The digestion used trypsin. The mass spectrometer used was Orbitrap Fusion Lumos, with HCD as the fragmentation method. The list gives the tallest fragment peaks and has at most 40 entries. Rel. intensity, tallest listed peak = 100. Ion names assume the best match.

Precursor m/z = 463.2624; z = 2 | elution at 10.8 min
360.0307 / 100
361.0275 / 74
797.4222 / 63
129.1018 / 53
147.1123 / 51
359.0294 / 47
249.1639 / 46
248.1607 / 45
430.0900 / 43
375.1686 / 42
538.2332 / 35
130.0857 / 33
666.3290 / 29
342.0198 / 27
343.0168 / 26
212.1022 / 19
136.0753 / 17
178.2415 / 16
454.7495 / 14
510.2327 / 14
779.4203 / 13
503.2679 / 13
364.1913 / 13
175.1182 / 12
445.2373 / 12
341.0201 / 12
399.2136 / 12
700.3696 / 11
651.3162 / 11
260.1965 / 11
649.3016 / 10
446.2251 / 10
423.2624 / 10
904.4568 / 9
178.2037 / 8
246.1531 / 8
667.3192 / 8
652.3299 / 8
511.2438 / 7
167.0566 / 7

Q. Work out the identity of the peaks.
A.
147.1123  y1 +K
260.1965  y2 +I
423.2624  y3 +Y
700.3696  y5 +NY
797.4222  y6 +P
399.2136  y6++
503.2679  b4
666.3290  b5 +Y
779.4203  b6 +I
129.1018  y1-H2O
130.0857  y1-NH3
649.3016  b5-NH3
454.7495  parent-NH3++
375.1686  internal PNY
538.2332  internal PNYY
651.3162  internal PNYYI
136.0753  imm. Y

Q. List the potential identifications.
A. KPNYYIK 0.98

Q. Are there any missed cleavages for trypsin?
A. No site was missed.

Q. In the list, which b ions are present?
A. b4, b5 and b6.

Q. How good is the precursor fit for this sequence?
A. The deviation from the calculated m/z of 463.2607 is +3.6 ppm.

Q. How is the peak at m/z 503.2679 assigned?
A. The signal at m/z 503.2679 is annotated b4: the first 4 residues (KPNY), charge 1+.